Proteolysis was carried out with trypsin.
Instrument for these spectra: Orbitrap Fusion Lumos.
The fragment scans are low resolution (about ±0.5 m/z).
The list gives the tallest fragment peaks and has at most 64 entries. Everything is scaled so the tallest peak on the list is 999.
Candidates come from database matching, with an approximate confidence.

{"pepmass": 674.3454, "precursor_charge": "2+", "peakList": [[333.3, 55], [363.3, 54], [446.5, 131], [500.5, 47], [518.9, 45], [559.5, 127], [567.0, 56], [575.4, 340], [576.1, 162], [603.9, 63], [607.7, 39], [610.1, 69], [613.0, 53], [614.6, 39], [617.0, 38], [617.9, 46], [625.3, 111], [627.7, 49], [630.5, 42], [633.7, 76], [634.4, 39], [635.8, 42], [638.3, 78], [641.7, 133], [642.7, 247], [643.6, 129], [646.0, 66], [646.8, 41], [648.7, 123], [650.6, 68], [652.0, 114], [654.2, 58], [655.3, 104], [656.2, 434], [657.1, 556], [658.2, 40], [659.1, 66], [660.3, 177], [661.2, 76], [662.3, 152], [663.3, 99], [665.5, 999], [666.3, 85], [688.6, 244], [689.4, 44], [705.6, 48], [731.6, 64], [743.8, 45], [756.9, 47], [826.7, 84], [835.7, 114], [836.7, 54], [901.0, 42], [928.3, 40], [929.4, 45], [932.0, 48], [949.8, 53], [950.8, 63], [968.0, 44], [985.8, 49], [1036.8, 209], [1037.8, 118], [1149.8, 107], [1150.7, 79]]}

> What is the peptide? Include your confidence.
* VVLSNM[Oxidation]PVESEK - 99%

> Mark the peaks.
y3 (363.3), y10^2+ (575.4), y11^2+ (625.3), b6-H2O (642.7), parent-H2O^2+ (665.5), y6 (688.6), y6 isotope (689.4), y7 (835.7), y7 isotope (836.7), y8 (949.8), b9 (985.8), y9 (1036.8), y9 isotope (1037.8), y10 (1149.8), y10 isotope (1150.7)

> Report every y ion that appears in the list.
y3, y6, y7, y8, y9, y10 and y11.